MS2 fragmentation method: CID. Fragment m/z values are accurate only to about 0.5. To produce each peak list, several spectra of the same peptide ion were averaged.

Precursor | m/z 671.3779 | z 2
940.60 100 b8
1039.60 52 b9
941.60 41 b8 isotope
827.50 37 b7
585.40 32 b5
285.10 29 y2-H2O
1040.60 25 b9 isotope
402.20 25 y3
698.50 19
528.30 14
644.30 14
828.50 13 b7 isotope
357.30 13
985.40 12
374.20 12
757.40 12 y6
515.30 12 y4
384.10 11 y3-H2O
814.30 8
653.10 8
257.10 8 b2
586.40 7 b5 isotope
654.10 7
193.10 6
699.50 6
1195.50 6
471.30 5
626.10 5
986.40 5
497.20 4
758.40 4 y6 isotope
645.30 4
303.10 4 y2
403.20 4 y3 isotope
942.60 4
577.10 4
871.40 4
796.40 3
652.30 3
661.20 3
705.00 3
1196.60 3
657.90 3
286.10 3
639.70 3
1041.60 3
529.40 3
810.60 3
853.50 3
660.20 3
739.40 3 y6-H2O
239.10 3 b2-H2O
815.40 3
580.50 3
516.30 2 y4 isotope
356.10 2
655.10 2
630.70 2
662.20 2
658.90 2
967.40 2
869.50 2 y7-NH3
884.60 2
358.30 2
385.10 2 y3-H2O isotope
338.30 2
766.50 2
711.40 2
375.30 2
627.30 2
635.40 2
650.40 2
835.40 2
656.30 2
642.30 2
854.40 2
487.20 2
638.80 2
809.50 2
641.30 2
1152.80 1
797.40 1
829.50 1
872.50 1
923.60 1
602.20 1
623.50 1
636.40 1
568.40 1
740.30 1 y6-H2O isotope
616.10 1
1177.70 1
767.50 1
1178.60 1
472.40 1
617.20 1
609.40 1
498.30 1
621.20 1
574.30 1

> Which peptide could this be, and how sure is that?
QKAQEELLVQR
Reliability: 0.99
Close rivals: n/a

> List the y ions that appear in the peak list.
y2, y3, y4 and y6.

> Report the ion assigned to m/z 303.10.
The peak at m/z 303.10 belongs to y2, i.e. the last 2 residues (QR), charge 1+.

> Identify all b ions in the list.
b2, b5, b7, b8 and b9.